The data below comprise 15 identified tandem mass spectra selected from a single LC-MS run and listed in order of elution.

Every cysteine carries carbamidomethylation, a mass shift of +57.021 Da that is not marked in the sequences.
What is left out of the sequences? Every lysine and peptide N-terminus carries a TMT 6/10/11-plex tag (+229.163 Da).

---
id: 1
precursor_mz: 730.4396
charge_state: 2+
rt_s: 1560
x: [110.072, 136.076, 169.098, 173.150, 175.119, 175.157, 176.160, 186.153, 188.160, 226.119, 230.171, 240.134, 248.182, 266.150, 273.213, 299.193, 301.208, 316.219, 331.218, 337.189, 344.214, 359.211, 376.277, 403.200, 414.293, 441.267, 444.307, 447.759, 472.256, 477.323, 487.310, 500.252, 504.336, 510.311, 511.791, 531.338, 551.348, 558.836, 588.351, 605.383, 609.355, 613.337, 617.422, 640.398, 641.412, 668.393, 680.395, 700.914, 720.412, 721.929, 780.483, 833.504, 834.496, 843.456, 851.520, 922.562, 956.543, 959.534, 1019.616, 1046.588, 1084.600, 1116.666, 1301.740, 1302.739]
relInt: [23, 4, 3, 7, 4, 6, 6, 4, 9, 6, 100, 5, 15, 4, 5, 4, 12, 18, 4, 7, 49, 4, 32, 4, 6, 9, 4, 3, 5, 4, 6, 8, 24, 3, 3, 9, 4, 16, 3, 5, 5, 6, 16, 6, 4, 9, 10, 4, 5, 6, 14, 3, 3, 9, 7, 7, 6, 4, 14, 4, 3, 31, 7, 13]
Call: NPPAAYIQK
Match probability: 0.99
Calculated monoisotopic mass: 1458.8600 Da; Precursor mass error: +3.2 ppm; Cleavages seen: 8 of 8; Order taken from the database: none
Assignments:
230.171  cleaved tag
344.214  b1
376.277  y1
1116.666  y8
504.336  y2
316.219  a1
617.422  y3
558.836  y8++
1019.616  y7
780.483  y4
680.395  b5
843.456  b6
441.267  b2
500.252  int(PPAAY)
851.520  y5
922.562  y6
337.189  int(PPAA)
613.337  int(PPAAYI)
487.310  y2-NH3
721.929  precursor-NH3++
956.543  b7
240.134  int(PAA)
609.355  b4
136.076  immonium Y
403.200  int(PAAY)
266.150  int(PPA)
510.311  y7++
169.098  int(PA)
834.496  y5-NH3
1084.600  b8

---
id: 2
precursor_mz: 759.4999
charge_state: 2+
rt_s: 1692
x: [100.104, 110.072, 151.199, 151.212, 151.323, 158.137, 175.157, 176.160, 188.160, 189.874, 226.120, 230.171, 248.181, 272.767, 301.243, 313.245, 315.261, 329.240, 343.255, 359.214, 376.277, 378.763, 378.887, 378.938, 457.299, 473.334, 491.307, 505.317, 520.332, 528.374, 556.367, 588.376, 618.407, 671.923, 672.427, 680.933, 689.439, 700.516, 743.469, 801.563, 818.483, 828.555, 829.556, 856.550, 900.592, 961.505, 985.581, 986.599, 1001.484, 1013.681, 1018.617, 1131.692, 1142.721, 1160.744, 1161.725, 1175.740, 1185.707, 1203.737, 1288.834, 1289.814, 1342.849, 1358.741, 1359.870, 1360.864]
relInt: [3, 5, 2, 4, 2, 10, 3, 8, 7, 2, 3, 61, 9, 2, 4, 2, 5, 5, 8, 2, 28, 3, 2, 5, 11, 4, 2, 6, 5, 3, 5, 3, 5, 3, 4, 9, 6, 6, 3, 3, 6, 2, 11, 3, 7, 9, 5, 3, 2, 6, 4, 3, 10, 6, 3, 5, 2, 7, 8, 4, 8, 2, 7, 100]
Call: LKEALEK
Match probability: 0.95
Calculated monoisotopic mass: 1516.9797 Da; Precursor mass error: +3.6 ppm; Cleavages seen: 6 of 6; Order taken from the database: none
Assignments:
230.171  cleaved tag
376.277  y1
829.556  b3
1142.721  b6
343.255  b1
900.592  b4
689.439  y4
700.516  b2
818.483  y5
1013.681  b5
505.317  y2
315.261  a1
1175.740  y6
618.407  y3
588.376  y6++
801.563  a3

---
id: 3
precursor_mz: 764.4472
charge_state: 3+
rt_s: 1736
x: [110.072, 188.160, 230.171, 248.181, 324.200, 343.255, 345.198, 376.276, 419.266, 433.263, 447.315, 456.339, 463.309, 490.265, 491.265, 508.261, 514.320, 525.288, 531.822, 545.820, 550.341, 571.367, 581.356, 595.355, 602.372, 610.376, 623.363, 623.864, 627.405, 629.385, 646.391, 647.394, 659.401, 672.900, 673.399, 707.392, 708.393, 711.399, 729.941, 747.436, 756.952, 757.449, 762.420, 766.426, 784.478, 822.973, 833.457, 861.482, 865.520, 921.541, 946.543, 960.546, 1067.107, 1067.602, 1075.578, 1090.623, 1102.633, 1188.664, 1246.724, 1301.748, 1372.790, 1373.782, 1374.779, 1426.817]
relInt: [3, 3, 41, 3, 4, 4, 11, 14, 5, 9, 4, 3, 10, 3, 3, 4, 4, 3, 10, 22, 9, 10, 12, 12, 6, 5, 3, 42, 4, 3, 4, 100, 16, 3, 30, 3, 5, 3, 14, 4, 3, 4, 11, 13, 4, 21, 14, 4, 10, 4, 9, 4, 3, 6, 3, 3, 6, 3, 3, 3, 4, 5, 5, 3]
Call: DYKPQVGVIADPSSK
Match probability: 0.99
Calculated monoisotopic mass: 2290.3141 Da; Precursor mass error: +2.5 ppm; Cleavages seen: 13 of 14; Order taken from the database: P4-Q5
Assignments:
647.394  y4
623.864  b7++
230.171  cleaved tag
673.399  b8++
545.820  b5++
822.973  b11++
376.276  y1
833.457  y6
729.941  b9++
595.355  b6++
762.420  y5
345.198  b1
463.309  y2
865.520  b3
550.341  y3
946.543  y7
433.263  b3++
1102.633  y9
508.261  b2
757.449  b10-NH3++ isotope
324.200  y4++
629.385  y4-H2O
1426.817  y12
1246.724  b7
1090.623  b5
756.952  b10-NH3++

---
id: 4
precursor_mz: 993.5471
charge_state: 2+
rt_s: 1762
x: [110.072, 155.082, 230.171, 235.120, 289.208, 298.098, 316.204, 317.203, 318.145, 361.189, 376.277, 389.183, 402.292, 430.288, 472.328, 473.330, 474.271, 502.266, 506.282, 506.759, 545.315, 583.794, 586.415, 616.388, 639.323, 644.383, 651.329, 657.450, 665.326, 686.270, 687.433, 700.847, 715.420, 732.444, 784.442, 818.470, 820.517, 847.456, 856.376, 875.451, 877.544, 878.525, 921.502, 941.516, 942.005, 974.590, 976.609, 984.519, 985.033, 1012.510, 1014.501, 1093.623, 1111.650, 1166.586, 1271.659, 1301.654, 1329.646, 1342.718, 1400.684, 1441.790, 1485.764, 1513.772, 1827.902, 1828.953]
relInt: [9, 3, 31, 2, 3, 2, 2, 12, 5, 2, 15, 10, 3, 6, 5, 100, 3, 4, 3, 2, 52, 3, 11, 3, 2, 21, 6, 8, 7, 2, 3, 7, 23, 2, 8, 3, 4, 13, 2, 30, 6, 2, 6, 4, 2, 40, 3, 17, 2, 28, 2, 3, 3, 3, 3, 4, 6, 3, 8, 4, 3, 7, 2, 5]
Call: SIDVACHPGYALPK
Match probability: 0.99
Calculated monoisotopic mass: 1985.0810 Da; Precursor mass error: -0.7 ppm; Cleavages seen: 13 of 13; Order taken from the database: none
Assignments:
473.330  y2
545.315  b3
974.590  y7
230.171  cleaved tag
875.451  b6
1012.510  b7
715.420  b5
644.383  b4
984.519  a7
376.277  y1
847.456  a6
317.203  b1
586.415  y3
389.183  int(PGYA)
110.072  immonium H
657.450  y4
1400.684  b11
665.326  b10++
700.847  b11++
1513.772  b12
877.544  y6
1329.646  b10
430.288  b2
318.145  int(PGY)
820.517  y5
1441.790  y11
1301.654  a10
502.266  int(PGYAL)
402.292  a2
1342.718  y10
155.082  int(PG)
289.208  a1
1166.586  b9
1111.650  y8
616.388  a4
583.794  b9++
235.120  int(HP)
985.033  precursor-NH3++
298.098  int(CH)
506.759  b7++

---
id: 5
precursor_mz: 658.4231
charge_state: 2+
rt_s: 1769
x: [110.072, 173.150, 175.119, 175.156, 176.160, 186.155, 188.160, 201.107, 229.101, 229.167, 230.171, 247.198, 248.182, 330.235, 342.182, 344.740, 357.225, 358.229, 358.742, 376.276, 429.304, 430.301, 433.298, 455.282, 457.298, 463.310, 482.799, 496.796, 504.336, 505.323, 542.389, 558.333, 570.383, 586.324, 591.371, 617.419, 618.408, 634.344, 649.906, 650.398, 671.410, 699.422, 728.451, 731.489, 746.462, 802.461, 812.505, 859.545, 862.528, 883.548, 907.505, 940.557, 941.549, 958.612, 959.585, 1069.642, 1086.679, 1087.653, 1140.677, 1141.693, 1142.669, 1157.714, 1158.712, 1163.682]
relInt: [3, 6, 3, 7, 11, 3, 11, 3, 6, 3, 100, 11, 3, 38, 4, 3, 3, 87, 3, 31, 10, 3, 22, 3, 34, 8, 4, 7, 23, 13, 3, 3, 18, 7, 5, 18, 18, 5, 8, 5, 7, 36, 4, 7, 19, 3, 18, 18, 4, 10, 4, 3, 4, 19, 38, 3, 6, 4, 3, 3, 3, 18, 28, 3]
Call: QVIELAGK
Match probability: 0.99
Calculated monoisotopic mass: 1314.8277 Da; Precursor mass error: +3.0 ppm; Cleavages seen: 7 of 7; Order taken from the database: none
Assignments:
230.171  cleaved tag
358.229  b1
330.235  a1
699.422  b4
457.298  b2
376.276  y1
504.336  y3
433.298  y2
746.462  y5
958.612  y7
617.419  y4
570.383  b3
812.505  b5
859.545  y6
883.548  b6
429.304  a2
649.906  precursor-NH3++
728.451  y5-H2O
542.389  a3
Probable second peptide in the scan: QPMILEK [z=2] - b2 455.282, b3 586.324, y4 731.489, y5 862.528, y6 959.585

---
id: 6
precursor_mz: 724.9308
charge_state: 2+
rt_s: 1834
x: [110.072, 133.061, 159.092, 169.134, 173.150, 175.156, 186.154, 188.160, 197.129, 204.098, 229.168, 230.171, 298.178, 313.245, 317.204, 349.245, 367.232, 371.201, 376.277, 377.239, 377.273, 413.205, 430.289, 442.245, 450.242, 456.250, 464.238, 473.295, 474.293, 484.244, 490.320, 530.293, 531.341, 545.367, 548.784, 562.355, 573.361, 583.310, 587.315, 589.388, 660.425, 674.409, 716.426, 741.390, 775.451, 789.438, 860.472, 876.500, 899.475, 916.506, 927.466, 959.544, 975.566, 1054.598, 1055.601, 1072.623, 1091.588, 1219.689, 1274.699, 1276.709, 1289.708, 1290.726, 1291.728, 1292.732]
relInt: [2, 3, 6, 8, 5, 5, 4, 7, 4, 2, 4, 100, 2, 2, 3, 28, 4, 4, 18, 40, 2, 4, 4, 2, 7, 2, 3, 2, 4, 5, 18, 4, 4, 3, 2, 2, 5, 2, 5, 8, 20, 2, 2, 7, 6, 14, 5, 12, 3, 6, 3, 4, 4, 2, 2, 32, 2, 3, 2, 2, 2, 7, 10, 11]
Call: FPVTDAVNK
Match probability: 0.99
Calculated monoisotopic mass: 1447.8441 Da; Precursor mass error: +2.1 ppm; Cleavages seen: 8 of 8; Order taken from the database: none
Assignments:
230.171  cleaved tag
377.239  b1
1072.623  y8
349.245  a1
660.425  y4
490.320  y2
376.277  y1
789.438  b5
876.500  y6
589.388  y3
169.134  int(PV-CO)
775.451  y5
860.472  b6
484.244  int(PVTDA)
573.361  b3
474.293  b2
197.129  int(PV)
413.205  int(PVTD)
959.544  b7
975.566  y7
545.367  a3
674.409  b4
1055.601  y8-NH3
298.178  int(PVT)
583.310  int(PVTDAV)
473.295  y2-NH3

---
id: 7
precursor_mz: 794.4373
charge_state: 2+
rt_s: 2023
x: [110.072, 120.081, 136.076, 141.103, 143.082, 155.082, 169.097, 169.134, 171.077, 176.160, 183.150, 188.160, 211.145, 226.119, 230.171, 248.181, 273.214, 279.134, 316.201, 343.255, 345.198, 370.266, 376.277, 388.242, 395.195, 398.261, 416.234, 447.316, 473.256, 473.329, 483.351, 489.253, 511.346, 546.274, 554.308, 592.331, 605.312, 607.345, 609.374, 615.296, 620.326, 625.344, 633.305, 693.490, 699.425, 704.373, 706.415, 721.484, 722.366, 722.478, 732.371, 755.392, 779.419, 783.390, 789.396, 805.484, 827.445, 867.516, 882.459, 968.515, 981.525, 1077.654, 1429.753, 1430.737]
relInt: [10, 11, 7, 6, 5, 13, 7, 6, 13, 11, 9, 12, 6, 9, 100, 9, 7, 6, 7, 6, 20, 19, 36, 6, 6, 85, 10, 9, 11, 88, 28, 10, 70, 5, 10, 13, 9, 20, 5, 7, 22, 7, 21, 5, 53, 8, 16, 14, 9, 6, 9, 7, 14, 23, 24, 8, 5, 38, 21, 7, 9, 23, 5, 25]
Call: DAGFYVVCAK
Match probability: 0.99
Calculated monoisotopic mass: 1586.8532 Da; Precursor mass error: +4.3 ppm; Cleavages seen: 9 of 9; Order taken from the database: none
Assignments:
230.171  cleaved tag
376.277  y1
783.390  b5
620.326  b4
882.459  b6
607.345  y3
345.198  b1
706.415  y4
592.331  a4
473.256  b3
120.081  immonium F
416.234  b2
447.316  y2
981.525  b7
805.484  y5
755.392  a5
136.076  immonium Y
388.242  a2

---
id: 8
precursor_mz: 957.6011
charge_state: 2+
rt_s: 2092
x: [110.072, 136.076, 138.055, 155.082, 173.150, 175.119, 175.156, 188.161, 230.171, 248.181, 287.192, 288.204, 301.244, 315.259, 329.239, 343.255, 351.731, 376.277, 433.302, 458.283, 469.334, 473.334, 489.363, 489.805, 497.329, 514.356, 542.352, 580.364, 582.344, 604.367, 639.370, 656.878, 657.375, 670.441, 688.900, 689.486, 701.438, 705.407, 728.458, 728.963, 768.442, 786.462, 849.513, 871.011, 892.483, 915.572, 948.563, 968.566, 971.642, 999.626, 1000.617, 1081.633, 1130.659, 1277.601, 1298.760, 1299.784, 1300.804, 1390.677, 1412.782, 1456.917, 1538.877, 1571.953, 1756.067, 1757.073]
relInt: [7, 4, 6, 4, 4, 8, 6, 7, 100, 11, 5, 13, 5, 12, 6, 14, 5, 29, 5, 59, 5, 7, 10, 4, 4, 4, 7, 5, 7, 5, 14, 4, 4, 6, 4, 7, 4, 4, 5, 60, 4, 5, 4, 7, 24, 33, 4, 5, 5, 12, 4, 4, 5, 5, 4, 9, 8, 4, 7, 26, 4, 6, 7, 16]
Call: IDPSKPESILK
Match probability: 0.99
Calculated monoisotopic mass: 1913.1806 Da; Precursor mass error: +3.7 ppm; Cleavages seen: 6 of 10; Order taken from the database: P3-K5, P6-S8
Assignments:
230.171  cleaved tag
728.963  y9++
458.283  b2
915.572  y6
376.277  y1
1456.917  y9
343.255  b1
315.259  a1
999.626  b5
489.363  y2
542.352  int(PSK)
1571.953  y10
657.375  int(DPSK)
656.878  b8++
768.442  int(PSKPE)

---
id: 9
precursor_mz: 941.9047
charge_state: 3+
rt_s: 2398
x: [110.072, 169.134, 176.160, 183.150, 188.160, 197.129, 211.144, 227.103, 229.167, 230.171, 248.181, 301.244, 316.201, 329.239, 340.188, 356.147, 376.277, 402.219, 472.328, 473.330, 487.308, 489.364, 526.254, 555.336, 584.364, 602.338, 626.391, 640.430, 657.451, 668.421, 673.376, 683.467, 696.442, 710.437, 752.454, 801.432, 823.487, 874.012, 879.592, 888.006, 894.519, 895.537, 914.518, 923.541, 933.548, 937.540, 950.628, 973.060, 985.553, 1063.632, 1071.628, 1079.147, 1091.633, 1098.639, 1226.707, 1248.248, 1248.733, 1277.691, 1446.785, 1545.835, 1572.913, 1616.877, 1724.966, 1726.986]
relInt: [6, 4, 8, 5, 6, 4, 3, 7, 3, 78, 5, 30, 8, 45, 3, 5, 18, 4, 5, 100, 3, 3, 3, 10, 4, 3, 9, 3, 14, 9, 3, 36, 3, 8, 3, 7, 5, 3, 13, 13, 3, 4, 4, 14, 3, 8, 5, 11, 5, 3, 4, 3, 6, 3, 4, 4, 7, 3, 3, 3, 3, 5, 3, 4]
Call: VPELPEKPAPEEVAPVPIPK
Match probability: 0.99
Calculated monoisotopic mass: 2822.6766 Da; Precursor mass error: +5.5 ppm; Cleavages seen: 13 of 19; Order taken from the database: P2-E3, P5-E6, P8-A9, P10-E11, P15-V16, P17-I18
Assignments:
473.330  y2
230.171  cleaved tag
329.239  b1
683.467  y4
301.244  a1
376.277  y1
923.541  int(PELPEK)
888.006  b12++
879.592  y6
973.060  b14++
555.336  b3
626.391  b7++
668.421  b4
937.540  b13++
710.437  b9++
227.103  int(PE)
183.150  int(LP-CO)
823.487  b11++
950.628  y7
356.147  int(PEE)
169.134  int(PV-CO)
584.364  int(PEK)
197.129  int(PV)
752.454  int(PEKPA)
340.188  int(PEL)
894.519  b6
1572.913  y13
487.308  int(EK)
211.144  int(LP)
526.254  int(PEEVA)

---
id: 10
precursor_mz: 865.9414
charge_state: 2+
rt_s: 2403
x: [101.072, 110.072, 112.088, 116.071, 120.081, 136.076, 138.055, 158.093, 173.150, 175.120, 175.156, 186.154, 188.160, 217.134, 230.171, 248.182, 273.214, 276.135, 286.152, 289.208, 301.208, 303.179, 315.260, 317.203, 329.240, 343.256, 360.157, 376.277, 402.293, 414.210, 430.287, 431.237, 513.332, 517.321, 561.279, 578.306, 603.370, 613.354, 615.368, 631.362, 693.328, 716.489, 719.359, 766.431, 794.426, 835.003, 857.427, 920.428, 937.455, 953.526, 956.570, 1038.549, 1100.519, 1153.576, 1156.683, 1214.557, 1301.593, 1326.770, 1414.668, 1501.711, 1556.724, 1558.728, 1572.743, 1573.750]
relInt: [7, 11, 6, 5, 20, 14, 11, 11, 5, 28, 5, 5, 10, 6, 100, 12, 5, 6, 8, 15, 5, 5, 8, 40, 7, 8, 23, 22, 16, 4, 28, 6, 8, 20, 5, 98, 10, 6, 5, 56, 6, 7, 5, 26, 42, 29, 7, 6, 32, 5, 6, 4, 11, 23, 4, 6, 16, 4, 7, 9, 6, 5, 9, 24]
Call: SLSNYPFDFQGAR
Match probability: 0.99
Calculated monoisotopic mass: 1729.8627 Da; Precursor mass error: +3.2 ppm; Cleavages seen: 10 of 12; Order taken from the database: P6-F7, G11-A12
Assignments:
230.171  cleaved tag
578.306  y5
631.362  b4
794.426  b5
317.203  b1
937.455  y8
175.120  y1
430.287  b2
766.431  a5
360.157  int(PFD)
1153.576  b8
517.321  b3
120.081  immonium F
1301.593  y11
402.293  a2
289.208  a1
136.076  immonium Y
158.093  y1-NH3
1100.519  y9
603.370  a4
286.152  y3-NH3
857.427  precursor-NH3++
1414.668  y12
101.072  immonium Q
276.135  int(FQ)
613.354  b4-H2O
693.328  y6
1214.557  y10
112.088  immonium R-NH3
431.237  y4
920.428  y8-NH3
561.279  y5-NH3
303.179  y3
414.210  y4-NH3
1038.549  b7

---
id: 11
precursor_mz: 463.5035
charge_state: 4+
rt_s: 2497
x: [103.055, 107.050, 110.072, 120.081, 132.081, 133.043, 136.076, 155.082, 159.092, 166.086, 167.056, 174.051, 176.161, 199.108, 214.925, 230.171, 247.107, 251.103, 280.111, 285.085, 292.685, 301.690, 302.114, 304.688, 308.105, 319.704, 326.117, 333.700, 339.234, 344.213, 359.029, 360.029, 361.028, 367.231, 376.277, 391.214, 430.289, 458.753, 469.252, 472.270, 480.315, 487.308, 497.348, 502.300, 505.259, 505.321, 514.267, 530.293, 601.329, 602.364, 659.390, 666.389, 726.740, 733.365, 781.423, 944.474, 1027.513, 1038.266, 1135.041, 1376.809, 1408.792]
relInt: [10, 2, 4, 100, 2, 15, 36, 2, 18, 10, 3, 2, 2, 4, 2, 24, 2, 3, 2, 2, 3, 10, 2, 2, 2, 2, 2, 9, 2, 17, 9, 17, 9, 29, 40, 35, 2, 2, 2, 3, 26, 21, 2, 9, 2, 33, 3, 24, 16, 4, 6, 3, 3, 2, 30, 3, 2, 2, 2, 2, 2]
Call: HLWDYTFGPEK
Match probability: 0.99
Calculated monoisotopic mass: 1849.9769 Da; Precursor mass error: +4.3 ppm; Cleavages seen: 9 of 10; Order taken from the database: T6-F7
Assignments:
120.081  immonium F
376.277  y1
136.076  immonium Y
391.214  b4++
505.321  y2
781.423  b4
367.231  b1
480.315  b2
230.171  cleaved tag
487.308  y2-H2O
159.092  immonium W
301.690  y3++
333.700  b3++
659.390  y4
602.364  y3
110.072  immonium H
944.474  b5
666.389  b3
514.267  b6-H2O++
292.685  y3-H2O++
1027.513  b6-H2O
339.234  a1
155.082  int(GP)
302.114  int(WD)

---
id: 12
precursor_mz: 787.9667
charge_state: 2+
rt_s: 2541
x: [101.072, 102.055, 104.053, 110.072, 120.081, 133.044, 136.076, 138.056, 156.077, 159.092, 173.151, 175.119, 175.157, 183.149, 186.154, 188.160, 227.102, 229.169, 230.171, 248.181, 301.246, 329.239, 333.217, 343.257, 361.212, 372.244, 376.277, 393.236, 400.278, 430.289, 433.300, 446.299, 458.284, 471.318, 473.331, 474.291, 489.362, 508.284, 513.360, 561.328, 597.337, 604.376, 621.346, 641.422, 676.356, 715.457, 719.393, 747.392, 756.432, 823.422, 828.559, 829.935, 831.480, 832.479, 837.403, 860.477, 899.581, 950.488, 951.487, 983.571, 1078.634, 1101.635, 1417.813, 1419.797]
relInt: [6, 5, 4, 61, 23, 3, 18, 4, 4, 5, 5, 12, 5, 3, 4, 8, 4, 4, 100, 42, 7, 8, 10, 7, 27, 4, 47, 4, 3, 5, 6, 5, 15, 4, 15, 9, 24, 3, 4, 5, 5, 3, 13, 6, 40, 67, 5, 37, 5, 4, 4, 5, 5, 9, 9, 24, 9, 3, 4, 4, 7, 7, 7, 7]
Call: MISDAIPELK
Match probability: 0.99
Calculated monoisotopic mass: 1573.9155 Da; Precursor mass error: +2.1 ppm; Cleavages seen: 8 of 9; Order taken from the database: P7-E8
Assignments:
230.171  cleaved tag
715.457  y4
376.277  y1
676.356  b4
747.392  b5
361.212  b1
489.362  y2
860.477  b6
333.217  a1
474.291  b2
832.479  a6
899.581  y6
1101.635  y8
719.393  a5
102.055  immonium E
561.328  b3
446.299  a2
104.053  immonium M

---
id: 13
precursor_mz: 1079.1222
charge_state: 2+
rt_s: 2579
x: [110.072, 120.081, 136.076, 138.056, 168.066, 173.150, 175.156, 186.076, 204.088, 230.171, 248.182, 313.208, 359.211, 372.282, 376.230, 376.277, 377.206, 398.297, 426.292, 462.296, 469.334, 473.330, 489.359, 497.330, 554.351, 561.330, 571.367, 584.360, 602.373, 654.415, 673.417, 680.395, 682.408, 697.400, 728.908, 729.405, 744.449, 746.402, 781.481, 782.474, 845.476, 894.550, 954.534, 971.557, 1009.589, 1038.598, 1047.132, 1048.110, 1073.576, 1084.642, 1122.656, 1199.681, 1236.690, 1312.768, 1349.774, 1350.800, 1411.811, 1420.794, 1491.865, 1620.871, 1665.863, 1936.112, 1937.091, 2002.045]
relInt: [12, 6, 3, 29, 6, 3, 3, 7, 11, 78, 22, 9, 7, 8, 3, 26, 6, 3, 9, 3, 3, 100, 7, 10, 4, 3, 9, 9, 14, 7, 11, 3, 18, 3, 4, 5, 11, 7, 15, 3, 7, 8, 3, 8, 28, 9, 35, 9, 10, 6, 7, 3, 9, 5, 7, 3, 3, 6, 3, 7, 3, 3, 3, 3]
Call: M(+15.99)IAGQVLDINLAAEPK
Match probability: 0.99
Calculated monoisotopic mass: 2156.2281 Da; Precursor mass error: +0.8 ppm; Cleavages seen: 12 of 15; Order taken from the database: I2-A3, G4-Q5, N10-L11
Assignments:
473.330  y2
230.171  cleaved tag
1009.589  b8-CH4SO
376.277  y1
682.408  b5-CH4SO
781.481  b6-CH4SO
602.373  y3
673.417  y4
744.449  y5
497.330  b3-CH4SO
1073.576  b8
426.292  b2-CH4SO
584.360  y3-H2O
971.557  y7
746.402  b5
845.476  b6
377.206  b1
1084.642  y8
1312.768  y10
554.351  b4-CH4SO
954.534  y7-NH3
1491.865  b13-CH4SO
561.330  b3
462.296  a2
1411.811  y11
1199.681  y9

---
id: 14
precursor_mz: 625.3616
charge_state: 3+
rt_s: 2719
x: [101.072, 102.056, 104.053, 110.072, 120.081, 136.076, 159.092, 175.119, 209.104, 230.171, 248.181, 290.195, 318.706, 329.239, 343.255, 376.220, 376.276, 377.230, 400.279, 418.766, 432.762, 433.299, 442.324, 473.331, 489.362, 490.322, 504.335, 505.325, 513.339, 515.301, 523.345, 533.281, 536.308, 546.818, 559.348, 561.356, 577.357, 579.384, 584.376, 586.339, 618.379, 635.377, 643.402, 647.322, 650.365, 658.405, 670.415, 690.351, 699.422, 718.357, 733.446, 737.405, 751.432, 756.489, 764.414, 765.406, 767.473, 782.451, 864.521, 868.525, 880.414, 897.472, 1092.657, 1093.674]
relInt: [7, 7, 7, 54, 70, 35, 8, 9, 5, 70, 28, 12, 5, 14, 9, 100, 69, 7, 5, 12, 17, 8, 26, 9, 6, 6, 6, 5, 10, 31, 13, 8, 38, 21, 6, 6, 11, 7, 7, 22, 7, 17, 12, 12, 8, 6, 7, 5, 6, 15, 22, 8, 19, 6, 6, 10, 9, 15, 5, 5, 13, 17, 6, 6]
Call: VLHGDLIDFVCK
Match probability: 0.99
Calculated monoisotopic mass: 1873.0537 Da; Precursor mass error: +4.9 ppm; Cleavages seen: 11 of 11; Order taken from the database: none
Assignments:
376.220  b5++
230.171  cleaved tag
120.081  immonium F
376.276  y1
110.072  immonium H
536.308  y2
442.324  b2
546.818  b8++
751.432  b5
635.377  y3
432.762  b6++
897.472  y5
782.451  y4
329.239  b1
290.195  b3++
579.384  b3
764.414  y11-H2O++
318.706  b4++
864.521  b6

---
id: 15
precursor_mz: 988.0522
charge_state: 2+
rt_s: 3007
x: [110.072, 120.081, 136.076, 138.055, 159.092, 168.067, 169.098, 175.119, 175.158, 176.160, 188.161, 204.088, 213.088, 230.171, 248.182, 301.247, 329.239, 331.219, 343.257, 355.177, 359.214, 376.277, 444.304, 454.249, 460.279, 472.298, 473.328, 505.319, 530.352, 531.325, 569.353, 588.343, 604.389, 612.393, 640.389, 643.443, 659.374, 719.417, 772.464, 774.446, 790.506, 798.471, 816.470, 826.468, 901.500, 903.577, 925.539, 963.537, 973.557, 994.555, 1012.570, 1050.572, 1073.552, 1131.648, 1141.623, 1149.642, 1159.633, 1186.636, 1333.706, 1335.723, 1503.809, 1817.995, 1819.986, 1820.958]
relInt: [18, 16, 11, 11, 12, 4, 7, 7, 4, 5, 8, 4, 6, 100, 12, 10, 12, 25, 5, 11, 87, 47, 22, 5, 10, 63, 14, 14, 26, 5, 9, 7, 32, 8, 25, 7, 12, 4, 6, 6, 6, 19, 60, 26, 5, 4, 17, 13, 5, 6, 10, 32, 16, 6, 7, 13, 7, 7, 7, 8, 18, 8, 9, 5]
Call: ELPAWVSFPDVEK
Match probability: 0.99
Calculated monoisotopic mass: 1974.0868 Da; Precursor mass error: +1.5 ppm; Cleavages seen: 12 of 12; Order taken from the database: none
Assignments:
230.171  cleaved tag
359.214  b1
472.298  b2
816.470  y5
376.277  y1
604.389  y3
1050.572  y7
826.468  b5
640.389  b4
331.219  a1
444.304  a2
798.471  a5
1503.809  y11
925.539  b6
120.081  immonium F
505.319  y2
1149.642  y8
963.537  y6
159.092  immonium W
355.177  int(PAW)
1012.570  b7
569.353  b3
1335.723  y9
612.393  a4
1159.633  b8
169.098  int(PA)
1141.623  b8-H2O
213.088  int(PD)
1131.648  a8
994.555  b7-H2O
454.249  int(PAWV)
719.417  y4

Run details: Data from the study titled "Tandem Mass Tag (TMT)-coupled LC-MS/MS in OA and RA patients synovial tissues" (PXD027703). Biological source: Homo sapiens. Sample conditions: run type: fraction series; material: synovial tissue; mixed groups: rheumatoid arthritis pools and osteoarthritis pools; extract: high pH reversed-phase peptide fraction. The protease used was trypsin. The spectra come from Q Exactive, and fragmentation was by HCD.